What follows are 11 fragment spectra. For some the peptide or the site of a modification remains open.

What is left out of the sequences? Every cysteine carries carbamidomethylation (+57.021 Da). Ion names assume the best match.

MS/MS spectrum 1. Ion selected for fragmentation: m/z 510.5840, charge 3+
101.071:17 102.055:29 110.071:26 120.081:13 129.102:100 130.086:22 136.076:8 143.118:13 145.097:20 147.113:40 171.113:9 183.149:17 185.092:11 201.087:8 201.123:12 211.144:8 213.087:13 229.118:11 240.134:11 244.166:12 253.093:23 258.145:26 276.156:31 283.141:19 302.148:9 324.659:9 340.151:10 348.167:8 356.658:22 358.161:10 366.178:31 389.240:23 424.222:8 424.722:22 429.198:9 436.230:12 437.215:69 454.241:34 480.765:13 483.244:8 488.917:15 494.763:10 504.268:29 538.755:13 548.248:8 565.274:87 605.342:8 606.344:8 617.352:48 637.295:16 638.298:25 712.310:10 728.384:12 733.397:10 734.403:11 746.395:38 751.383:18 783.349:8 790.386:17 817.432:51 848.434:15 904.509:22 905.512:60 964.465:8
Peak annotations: 147.11 (y1 +K) | 276.16 (y2 +E) | 389.24 (y3 +L) | 504.27 (y4 +D) | 617.35 (y5 +I) | 746.40 (y6 +E) | 817.43 (y7 +A) | 964.47 (y8 +M(+15.99)) | 253.09 (b2 +HD) | 366.18 (b3 +L) | 437.22 (b4 +A) | 565.27 (b5 +Q) | 283.14 (b5++) | 712.31 (b6 +M(+15.99)) | 356.66 (b6++) | 783.35 (b7 +A) | 129.10 (y1-H2O) | 130.09 (y1-NH3) | 258.15 (y2-H2O) | 728.38 (y6-H2O) | 348.17 (b3-H2O) | 548.25 (b5-NH3) | 488.92 (parent-CH4SO+++) | 201.09 (int(AE)) | 201.12 (int(DL-CO)) | 229.12 (int(DL)) | 340.15 (int(EID-H2O)) | 358.16 (int(EID)) | 429.20 (int(AEID)) | 101.07 (imm. Q) | 102.06 (imm. E) | 110.07 (imm. H)
Likeliest peptide: HDLAQM(+15.99)AEIDLEK at M+1, 99%
Theoretical neutral mass: 1527.7239 Da
Intensity explained: 64%
Measured neutral mass: 1528.730 Da (M+1 peak)
Order not shown by the fragments: H1-D2

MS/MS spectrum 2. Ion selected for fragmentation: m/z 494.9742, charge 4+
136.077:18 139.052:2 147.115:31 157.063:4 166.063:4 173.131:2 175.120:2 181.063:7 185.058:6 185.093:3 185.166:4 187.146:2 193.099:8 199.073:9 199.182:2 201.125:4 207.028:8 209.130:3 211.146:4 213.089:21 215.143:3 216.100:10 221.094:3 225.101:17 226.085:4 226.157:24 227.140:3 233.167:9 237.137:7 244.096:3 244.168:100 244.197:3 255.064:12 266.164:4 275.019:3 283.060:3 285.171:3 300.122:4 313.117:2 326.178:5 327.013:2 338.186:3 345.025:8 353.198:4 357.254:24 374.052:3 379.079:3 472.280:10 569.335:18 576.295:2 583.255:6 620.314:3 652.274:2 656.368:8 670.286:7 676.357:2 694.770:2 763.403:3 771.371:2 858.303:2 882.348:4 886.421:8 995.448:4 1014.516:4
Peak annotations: none
Likeliest peptide: unknown
Measured neutral mass: 1975.868 Da

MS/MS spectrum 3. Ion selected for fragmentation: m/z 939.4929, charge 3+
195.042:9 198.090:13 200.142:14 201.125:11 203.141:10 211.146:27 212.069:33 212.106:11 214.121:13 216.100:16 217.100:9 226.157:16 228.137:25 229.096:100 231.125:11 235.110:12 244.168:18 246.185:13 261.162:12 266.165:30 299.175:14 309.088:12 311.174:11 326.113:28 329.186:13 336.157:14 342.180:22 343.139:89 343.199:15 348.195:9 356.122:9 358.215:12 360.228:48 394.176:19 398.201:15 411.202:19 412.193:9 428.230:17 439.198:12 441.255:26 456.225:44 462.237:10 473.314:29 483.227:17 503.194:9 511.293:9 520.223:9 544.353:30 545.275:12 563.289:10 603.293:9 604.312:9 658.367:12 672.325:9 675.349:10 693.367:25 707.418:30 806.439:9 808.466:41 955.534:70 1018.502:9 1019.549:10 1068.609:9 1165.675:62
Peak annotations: 246.19 (y2 +VK) | 360.23 (y3 +N) | 473.31 (y4 +I) | 544.35 (y5 +A) | 707.42 (y6 +Y) | 808.47 (y7 +T) | 955.53 (y8 +F) | 1068.61 (y9 +I) | 1165.68 (y10 +P) | 229.10 (b2 +NN) | 343.14 (b3 +N) | 456.23 (b4 +I) | 603.29 (b5 +F) | 1018.50 (b9) | 343.20 (y3-NH3) | 212.07 (b2-NH3) | 326.11 (b3-NH3) | 439.20 (b4-NH3) | 672.33 (b6-H2O) | 428.23 (a4) | 198.09 (int(NT-H2O)) | 200.14 (int(NI-CO)) | 201.13 (int(SL)) | 211.15 (int(PI)) | 212.11 (int(NP)) | 214.12 (int(NV)) | 216.10 (int(NT)) | 217.10 (int(FS-H2O)) | 228.14 (int(NI)) | 235.11 (int(FS)) | 261.16 (int(IF)) | 299.18 (int(AIN)) | 311.17 (int(LNT-H2O)) | 329.19 (int(LNT)) | 336.16 (int(TYA)) | 342.18 (int(NNI)) | 348.20 (int(IFS)) | 358.22 (int(PIF)) | 394.18 (int(FTY-H2O)) | 412.19 (int(FTY)) | 462.24 (int(NIFS)) | 483.23 (int(FTYA)) | 693.37 (int(PIFTYA))
Likeliest peptide: NNNIFSLNTIFSN(+0.98)GNPIFTYAINVK, 55% / NNNIFSLNTIFSNGNPIFTYAINVK at M+1, 30% / NNNIFSLNTIFSNGN(+0.98)PIFTYAINVK, 10%
Measured neutral mass: 2815.457 Da

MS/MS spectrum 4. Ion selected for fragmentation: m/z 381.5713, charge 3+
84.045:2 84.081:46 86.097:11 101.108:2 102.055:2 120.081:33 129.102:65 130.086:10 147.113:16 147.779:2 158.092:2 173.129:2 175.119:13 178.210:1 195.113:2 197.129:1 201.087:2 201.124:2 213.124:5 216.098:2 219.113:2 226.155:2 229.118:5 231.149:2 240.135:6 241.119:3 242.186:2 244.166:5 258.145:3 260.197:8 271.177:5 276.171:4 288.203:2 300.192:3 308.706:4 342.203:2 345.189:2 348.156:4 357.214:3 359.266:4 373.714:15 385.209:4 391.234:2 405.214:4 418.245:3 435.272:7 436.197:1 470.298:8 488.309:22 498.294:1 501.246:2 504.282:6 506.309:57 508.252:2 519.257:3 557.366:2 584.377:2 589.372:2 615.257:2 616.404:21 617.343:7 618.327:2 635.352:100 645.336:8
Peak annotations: none
Likeliest peptide: not identified
Measured neutral mass: 1141.692 Da

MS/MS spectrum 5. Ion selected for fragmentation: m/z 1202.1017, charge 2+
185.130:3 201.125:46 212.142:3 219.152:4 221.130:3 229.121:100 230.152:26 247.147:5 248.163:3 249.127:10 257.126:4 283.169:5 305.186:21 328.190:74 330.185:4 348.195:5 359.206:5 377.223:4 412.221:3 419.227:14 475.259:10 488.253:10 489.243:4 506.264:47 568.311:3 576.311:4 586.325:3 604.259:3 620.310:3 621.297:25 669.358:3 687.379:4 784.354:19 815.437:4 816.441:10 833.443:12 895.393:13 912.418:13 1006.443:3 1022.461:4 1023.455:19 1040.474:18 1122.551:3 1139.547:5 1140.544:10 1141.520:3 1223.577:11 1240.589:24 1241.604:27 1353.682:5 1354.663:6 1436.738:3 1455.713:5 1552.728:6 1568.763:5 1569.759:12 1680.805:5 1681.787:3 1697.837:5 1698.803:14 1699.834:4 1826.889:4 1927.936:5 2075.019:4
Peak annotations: none
Likeliest peptide: unknown
Measured neutral mass: 2402.189 Da

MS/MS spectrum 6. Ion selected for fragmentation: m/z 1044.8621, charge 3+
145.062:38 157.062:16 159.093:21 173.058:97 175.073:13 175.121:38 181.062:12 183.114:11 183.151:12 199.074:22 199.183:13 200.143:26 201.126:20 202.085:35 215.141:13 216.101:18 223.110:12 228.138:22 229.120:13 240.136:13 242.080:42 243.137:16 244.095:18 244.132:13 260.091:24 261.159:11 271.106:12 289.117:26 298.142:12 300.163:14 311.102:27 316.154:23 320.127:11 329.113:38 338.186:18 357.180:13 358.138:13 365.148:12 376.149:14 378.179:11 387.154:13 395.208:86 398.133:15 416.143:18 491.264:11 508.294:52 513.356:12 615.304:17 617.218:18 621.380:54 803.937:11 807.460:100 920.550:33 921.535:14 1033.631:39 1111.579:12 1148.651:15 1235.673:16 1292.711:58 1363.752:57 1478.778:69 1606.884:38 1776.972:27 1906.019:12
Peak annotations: 175.12 (y1 +R) | 338.19 (y2 +Y) | 395.21 (y3 +G) | 508.29 (y4 +I) | 621.38 (y5 +L) | 807.46 (y6 +W) | 920.55 (y7 +I) | 1033.63 (y8 +L) | 1148.65 (y9 +D) | 1292.71 (y11 +GS) | 1363.75 (y12 +A) | 1478.78 (y13 +D) | 1606.88 (y14 +K) | 803.94 (y14++) | 1776.97 (y16 +GL) | 1906.02 (y17 +E) | 378.18 (y3-NH3) | 491.26 (y4-NH3) | 617.22 (b6-NH3) | 145.06 (int(GS)) | 157.06 (int(SS-H2O)) | 175.07 (int(SS)) | 183.11 (int(LS-H2O)) | 201.13 (int(LS)) | 202.09 (int(SN)) | 215.14 (int(LE-CO)) | 216.10 (int(AGS)) | 229.12 (int(DL)) | 242.08 (int(GSD-H2O)) | 243.14 (int(LE)) | 244.10 (int(DAG)) | 244.13 (int(KD)) | 260.09 (int(GSD)) | 271.11 (int(SSN-H2O)) | 289.12 (int(SSN)) | 298.14 (int(LSD-H2O)) | 300.16 (int(LEG)) | 316.15 (int(LSD)) | 365.15 (int(NSY)) | 376.15 (int(SSSN)) | 159.09 (imm. W)
Likeliest peptide: (+42.01)-ESSSNSYLSDLEGLKDAGSDLIWLIGYR at M+2, 70% / (+42.01)-ESSSN(+0.98)SYLSDLEGLKDAGSDLIWLIGYR at M+1, 30%
Measured neutral mass: 3131.564 Da (M+2 peak)

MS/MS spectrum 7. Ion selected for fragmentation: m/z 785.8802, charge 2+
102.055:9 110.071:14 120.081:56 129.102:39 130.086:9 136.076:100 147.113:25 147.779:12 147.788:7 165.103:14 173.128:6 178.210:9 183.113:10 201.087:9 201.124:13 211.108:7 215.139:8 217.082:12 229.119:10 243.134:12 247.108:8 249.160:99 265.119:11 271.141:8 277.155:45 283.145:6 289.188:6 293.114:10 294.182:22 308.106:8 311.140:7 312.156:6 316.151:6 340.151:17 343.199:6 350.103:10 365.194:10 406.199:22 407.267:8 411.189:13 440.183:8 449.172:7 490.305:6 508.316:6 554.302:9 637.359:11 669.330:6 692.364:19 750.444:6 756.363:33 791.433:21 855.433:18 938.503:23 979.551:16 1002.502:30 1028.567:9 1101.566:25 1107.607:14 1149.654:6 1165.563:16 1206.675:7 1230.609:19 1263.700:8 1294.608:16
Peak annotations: 147.11 (y1 +K) | 294.18 (y2 +F) | 407.27 (y3 +I) | 554.30 (y4 +M(+15.99)) | 669.33 (y5 +D) | 756.36 (y6 +S) | 855.43 (y7 +V) | 1002.50 (y8 +F) | 1165.56 (y9 +Y) | 1294.61 (y10 +E) | 277.16 (b2 +YL) | 406.20 (b3 +E) | 129.10 (y1-H2O) | 130.09 (y1-NH3) | 490.31 (y4-CH4SO) | 692.36 (y6-CH4SO) | 791.43 (y7-CH4SO) | 938.50 (y8-CH4SO) | 1101.57 (y9-CH4SO) | 1230.61 (y10-CH4SO) | 249.16 (a2) | 215.14 (int(LE-CO)) | 243.13 (int(LE)) | 265.12 (int(EY-CO)) | 283.15 (int(YF-CO)) | 293.11 (int(EY)) | 311.14 (int(YF)) | 350.10 (int(SDM(+15.99))) | 440.18 (int(EYF)) | 449.17 (int(VSDM(+15.99))) | 102.06 (imm. E) | 120.08 (imm. F) | 136.08 (imm. Y)
Likeliest peptide: YLEYFVSDM(+15.99)IFK, 99%
Theoretical neutral mass: 1569.7425 Da
Precursor mass error: +2.1 ppm
Intensity explained: 72%
Measured neutral mass: 1569.746 Da
Order not shown by the fragments: Y1-L2

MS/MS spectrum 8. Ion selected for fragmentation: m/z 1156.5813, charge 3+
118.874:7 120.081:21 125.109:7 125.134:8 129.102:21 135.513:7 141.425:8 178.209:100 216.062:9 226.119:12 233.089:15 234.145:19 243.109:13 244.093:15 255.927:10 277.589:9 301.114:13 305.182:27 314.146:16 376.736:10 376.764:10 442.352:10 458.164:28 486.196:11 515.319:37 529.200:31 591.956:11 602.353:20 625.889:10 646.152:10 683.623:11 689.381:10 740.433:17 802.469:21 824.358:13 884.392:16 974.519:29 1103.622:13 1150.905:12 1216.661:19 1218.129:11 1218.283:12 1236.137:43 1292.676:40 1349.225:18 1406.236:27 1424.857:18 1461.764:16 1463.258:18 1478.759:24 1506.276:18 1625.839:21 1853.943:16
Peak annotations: 234.15 (y2 +SK) | 305.18 (y3 +A) | 515.32 (y5 +PI) | 602.35 (y6 +S) | 689.38 (y7 +S) | 802.47 (y8 +I) | 974.52 (y10 +GD) | 1216.66 (y12 +NK) | 1478.76 (y14 +N(+0.98)F) | 1625.84 (y15 +F) | 1853.94 (y17 +EV) | 1236.14 (y23++) | 1292.68 (y24++ +L) | 1349.23 (y25++ +L) | 1406.24 (y26++ +N) | 458.16 (b4) | 529.20 (b5 +A) | 884.39 (b8 +QNL) | 129.10 (y1-H2O) | 1150.91 (parent-NH3+++) | 243.11 (int(QN)) | 244.09 (int(DQ)) | 314.15 (int(AQN)) | 120.08 (imm. F)
Likeliest peptide: (+42.01)-GDQN(+0.98)AQNLLGADFVKEVFN(+0.98)FNKGDISSPIASK, 60% / (+42.01)-GDQ(+0.98)NAQNLLGADFVKEVFN(+0.98)FNKGDISSPIASK, 20% / (+42.01)-GDQN(+0.98)AQNLLGADFVKEVFNFN(+0.98)KGDISSPIASK, 5%
Measured neutral mass: 3466.722 Da

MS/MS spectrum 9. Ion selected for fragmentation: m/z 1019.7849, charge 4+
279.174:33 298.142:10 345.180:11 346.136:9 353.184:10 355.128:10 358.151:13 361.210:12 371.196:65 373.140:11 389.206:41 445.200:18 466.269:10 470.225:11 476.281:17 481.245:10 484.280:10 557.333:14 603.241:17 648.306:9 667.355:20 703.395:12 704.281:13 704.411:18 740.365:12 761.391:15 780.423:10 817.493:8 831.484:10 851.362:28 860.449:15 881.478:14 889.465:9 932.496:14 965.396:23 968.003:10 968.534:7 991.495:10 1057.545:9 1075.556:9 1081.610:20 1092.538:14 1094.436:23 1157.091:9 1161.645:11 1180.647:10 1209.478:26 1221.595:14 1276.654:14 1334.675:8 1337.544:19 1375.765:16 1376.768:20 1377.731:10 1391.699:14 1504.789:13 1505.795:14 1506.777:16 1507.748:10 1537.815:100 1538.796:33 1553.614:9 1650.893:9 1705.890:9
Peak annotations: none
Likeliest peptide: no reliable match
Measured neutral mass: 4075.110 Da

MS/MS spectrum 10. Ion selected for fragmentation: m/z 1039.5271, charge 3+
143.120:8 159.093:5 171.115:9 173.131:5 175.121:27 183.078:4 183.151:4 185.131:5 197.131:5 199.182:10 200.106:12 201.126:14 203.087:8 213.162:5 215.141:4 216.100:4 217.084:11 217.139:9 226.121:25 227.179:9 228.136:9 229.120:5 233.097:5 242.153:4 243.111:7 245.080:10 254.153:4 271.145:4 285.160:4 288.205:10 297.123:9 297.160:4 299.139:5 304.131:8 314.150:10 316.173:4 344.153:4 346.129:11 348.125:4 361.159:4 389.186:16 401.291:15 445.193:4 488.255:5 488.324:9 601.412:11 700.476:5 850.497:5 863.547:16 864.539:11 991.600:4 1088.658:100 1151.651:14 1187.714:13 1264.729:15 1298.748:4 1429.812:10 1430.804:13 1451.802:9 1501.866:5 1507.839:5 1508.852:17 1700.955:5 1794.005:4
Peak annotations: none
Likeliest peptide: no peptide assigned
Measured neutral mass: 3115.559 Da

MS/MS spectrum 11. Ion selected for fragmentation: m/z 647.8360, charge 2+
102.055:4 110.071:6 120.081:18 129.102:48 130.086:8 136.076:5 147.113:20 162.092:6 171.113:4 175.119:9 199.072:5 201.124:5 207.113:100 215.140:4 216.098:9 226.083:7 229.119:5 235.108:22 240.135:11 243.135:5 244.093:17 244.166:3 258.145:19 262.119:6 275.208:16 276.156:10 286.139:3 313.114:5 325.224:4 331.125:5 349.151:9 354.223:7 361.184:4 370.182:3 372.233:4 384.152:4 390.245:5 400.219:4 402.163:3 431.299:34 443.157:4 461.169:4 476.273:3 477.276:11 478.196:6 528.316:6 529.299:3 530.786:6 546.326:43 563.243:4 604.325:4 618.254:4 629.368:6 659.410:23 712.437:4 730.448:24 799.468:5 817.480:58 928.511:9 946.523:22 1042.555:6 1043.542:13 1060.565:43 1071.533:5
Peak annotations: 147.11 (y1 +K) | 275.21 (y2 +K) | 431.30 (y4 +GV) | 546.33 (y5 +N(+0.98)) | 659.41 (y6 +L) | 730.45 (y7 +A) | 817.48 (y8 +S) | 946.52 (y9 +E) | 1060.57 (y10 +N) | 530.79 (y10++) | 604.33 (y11++ +F) | 235.11 (b2 +SF) | 349.15 (b3 +N) | 478.20 (b4 +E) | 129.10 (y1-H2O) | 130.09 (y1-NH3) | 529.30 (y5-NH3) | 799.47 (y8-H2O) | 928.51 (y9-H2O) | 1042.56 (y10-H2O) | 1043.54 (y10-NH3) | 461.17 (b4-NH3) | 618.25 (b6-H2O) | 207.11 (a2) | 201.12 (int(LN(+0.98)-CO)) | 216.10 (int(NE-CO)) | 226.08 (int(NE-H2O)) | 229.12 (int(LN(+0.98))) | 244.09 (int(NE)) | 262.12 (int(FN)) | 286.14 (int(LN(+0.98)G)) | 313.11 (int(NES-H2O)) | 331.13 (int(NES)) | 400.22 (int(N(+0.98)GVK)) | 402.16 (int(NESA)) | 102.06 (imm. E) | 120.08 (imm. F)
Likeliest peptide: SFNESALN(+0.98)GVKK, 99%
Theoretical neutral mass: 1293.6565 Da
Precursor mass error: +0.7 ppm
Intensity explained: 80%
Measured neutral mass: 1293.657 Da
Order not shown by the fragments: G9-V10

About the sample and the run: The sample derives from Borreliella burgdorferi. Cultured spirochetes; membrane proteins enriched by surface biotinylation, total proteome fractionated by high pH reversed-phase chromatography; tryptic digests analysed by LC-MS/MS (Q Exactive and other instruments).